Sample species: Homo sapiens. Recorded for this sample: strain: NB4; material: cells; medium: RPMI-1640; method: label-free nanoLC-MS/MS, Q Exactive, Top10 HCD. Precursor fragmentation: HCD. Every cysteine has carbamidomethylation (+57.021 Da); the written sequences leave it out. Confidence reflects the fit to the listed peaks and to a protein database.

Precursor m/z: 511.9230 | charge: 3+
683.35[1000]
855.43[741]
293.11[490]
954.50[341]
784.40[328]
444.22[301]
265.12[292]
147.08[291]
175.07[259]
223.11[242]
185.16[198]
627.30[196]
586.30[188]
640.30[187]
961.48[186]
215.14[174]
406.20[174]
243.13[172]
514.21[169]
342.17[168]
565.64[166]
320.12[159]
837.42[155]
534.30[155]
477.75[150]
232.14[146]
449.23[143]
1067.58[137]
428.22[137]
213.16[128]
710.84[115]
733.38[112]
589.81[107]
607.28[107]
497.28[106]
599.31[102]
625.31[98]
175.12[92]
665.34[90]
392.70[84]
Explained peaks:
- 449.23: y4
- 586.30: y5
- 683.35: y6
- 342.17: y6++
- 784.40: y7
- 392.70: y7++
- 855.43: y8
- 428.22: y8++
- 954.50: y9
- 477.75: y9++
- 1067.58: y10
- 534.30: y10++
- 175.07: b2
- 665.34: y6-H2O
- 837.42: y8-H2O
- 589.81: y11-H2O++
- 320.12: b3-H2O
- 147.08: a2
- 185.16: internal-LV-CO
- 213.16: internal-LV
- 215.14: internal-EL-CO
- 243.13: internal-EL
- 265.12: internal-YE-CO
- 293.11: internal-YE
- 406.20: internal-YEL
Assignment: SSYELVATPHNTSK
Confidence in the match: very high
Elemental formula: C66H104N18O24; Monoisotopic mass: 1532.7471 Da; Error: +0.1 ppm; Matched intensity: 73%; Bond coverage: 8 of 13; Order not fixed by the main ion series: Y3-E4, N11-K14